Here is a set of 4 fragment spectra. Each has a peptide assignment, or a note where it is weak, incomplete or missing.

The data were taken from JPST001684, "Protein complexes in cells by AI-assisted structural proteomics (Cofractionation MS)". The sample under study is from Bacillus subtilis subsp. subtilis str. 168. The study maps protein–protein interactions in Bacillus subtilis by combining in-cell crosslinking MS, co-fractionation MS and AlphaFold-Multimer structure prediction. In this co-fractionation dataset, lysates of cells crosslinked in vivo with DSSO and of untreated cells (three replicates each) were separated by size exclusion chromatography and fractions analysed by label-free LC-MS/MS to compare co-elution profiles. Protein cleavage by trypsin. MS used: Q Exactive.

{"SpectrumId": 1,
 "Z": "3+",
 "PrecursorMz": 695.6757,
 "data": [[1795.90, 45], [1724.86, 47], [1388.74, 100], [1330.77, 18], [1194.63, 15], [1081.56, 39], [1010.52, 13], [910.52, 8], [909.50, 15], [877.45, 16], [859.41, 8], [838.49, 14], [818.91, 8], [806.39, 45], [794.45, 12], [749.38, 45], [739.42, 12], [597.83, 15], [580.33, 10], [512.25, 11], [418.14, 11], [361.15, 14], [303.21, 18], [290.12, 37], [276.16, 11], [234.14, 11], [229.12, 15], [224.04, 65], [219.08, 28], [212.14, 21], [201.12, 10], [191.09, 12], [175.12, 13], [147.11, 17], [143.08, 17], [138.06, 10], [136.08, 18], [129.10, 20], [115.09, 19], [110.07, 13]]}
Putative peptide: AAM[+15.9949]ALNC[+71.0371]EIATDTKFDRK 0.90
Source protein: Aspartyl/glutamyl-tRNA(Asn/Gln) amidotransferase subunit B (gatB, O30509); Position in protein: 62-79
Fragment annotation:
a2: 115.09
y1-H2O: 129.10
b2: 143.08
y1: 147.11
int(AM[+15.9949]-CO): 191.09
int(AM[+15.9949]): 219.08
b3: 290.12
y2: 303.21
b4: 361.15
int(NC[+71.0371]E): 418.14
y10²⁺: 597.83
y6: 794.45
y13²⁺: 806.39
y8: 1010.52
y9: 1081.56
y14: 1724.86
y15: 1795.90

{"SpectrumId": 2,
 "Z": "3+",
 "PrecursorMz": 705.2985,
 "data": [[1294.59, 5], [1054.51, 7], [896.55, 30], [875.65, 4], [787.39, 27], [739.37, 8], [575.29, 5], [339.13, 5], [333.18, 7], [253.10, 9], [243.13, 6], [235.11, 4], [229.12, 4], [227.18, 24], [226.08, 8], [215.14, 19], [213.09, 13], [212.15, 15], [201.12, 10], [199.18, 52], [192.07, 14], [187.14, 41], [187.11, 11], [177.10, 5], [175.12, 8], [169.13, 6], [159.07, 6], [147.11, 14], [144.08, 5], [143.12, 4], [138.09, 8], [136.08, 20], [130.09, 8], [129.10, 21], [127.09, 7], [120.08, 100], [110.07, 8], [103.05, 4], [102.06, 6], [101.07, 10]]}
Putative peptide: ENDTDQGTGFDFPDIEGEK 0.60
Fragment annotation:
imm. Q: 101.07
a1: 102.06
imm. F: 120.08
y1-H2O: 129.10
y1-NH3: 130.09
y1: 147.11
b2-H2O: 226.08
y3: 333.18
y5: 575.29
y7: 787.39

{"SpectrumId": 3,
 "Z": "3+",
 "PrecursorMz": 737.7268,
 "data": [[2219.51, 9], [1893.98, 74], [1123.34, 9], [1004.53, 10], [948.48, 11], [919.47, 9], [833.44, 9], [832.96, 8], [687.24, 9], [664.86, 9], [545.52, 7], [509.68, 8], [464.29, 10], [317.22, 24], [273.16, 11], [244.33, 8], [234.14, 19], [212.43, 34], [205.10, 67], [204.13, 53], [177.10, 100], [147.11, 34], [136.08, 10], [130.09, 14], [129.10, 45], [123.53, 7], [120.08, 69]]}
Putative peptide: GFIGTAAQHNPRPSELAFLGK 0.90
Theoretical neutral mass: 2210.1596 Da; Source protein: tRNA threonylcarbamoyladenosine biosynthesis protein TsaB (tsaB, O05516); Position in protein: 180-200; Order taken from the database: G1-F2, G4-A6, A7-H9, N10-A17
Fragment annotation:
imm. F: 120.08
y1-H2O: 129.10
y1-NH3: 130.09
y1: 147.11
a2: 177.10
y2: 204.13
b2: 205.10
y3: 317.22
y4: 464.29
y12²⁺: 664.86
y15²⁺: 832.96
b19²⁺: 1004.53
y18: 1893.98

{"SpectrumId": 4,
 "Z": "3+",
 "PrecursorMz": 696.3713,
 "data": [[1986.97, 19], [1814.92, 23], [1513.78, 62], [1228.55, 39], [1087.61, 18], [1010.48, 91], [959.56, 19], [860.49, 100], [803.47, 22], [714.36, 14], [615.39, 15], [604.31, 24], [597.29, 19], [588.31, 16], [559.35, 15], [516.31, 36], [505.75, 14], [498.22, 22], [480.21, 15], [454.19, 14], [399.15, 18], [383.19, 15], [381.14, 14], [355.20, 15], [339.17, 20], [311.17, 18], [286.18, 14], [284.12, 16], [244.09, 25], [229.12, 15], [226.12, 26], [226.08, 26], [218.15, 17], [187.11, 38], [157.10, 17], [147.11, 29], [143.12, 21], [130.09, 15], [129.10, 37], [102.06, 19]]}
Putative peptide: EGETVVVSGAAGAVGSTVGQIAK 0.90
Theoretical neutral mass: 2086.0906 Da; Source protein: Putative NADP-dependent oxidoreductase YfmJ (yfmJ, O34812); Position in protein: 145-167; Order taken from the database: E1-V7, S8-A11, G12-A13, S16-T17, G19-I21
Fragment annotation:
a1: 102.06
y1-H2O: 129.10
y1-NH3: 130.09
y1: 147.11
y2: 218.15
int(VVS): 286.18
b4-H2O: 399.15
b5-H2O: 498.22
y5: 516.31
b6-H2O: 597.29
y6: 615.39
b7: 714.36
y8: 803.47
y9: 860.49
y10: 959.56
y12: 1087.61